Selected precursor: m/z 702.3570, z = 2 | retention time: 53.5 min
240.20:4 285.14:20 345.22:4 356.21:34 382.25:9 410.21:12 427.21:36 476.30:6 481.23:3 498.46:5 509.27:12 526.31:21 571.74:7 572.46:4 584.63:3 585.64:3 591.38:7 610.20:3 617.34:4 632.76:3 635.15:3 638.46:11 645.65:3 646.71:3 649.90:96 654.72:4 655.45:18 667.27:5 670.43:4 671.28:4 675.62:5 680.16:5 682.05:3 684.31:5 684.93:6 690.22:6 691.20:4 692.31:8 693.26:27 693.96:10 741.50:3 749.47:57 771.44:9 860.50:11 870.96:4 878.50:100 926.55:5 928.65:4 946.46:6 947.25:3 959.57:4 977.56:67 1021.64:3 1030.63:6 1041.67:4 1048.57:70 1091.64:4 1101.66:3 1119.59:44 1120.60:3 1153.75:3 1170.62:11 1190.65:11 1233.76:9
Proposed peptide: (cam)-LNAAVEGTDLESK
Confidence: moderate
Precursor neutral mass: 1402.699 Da
Explained peaks: 476.30: y4, 591.38: y5 +D, 692.31: y6 +T, 749.47: y7 +G, 878.50: y8 +E, 977.56: y9 +V, 1048.57: y10 +A, 1119.59: y11 +A, 1233.76: y12 +N, 617.34: y12^2, 285.14: b2 +(cam)-LN, 356.21: b3 +A, 427.21: b4 +A, 526.31: b5 +V, 655.45: b6 +E, 1041.67: b10, 1170.62: b11 +E, 345.22: y3-H2O, 860.50: y8-H2O, 959.57: y9-H2O, 1030.63: y10-H2O, 1101.66: y11-H2O, 410.21: b4-NH3, 509.27: b5-NH3, 638.46: b6-NH3, 693.26: p-H2O^2, 1120.60: y11 iso1

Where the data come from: organism=Staphylococcus aureus subsp. aureus str. Newman. Digested with trypsin. Fragmented using CID. Expect fragment mass errors of up to 0.5 m/z.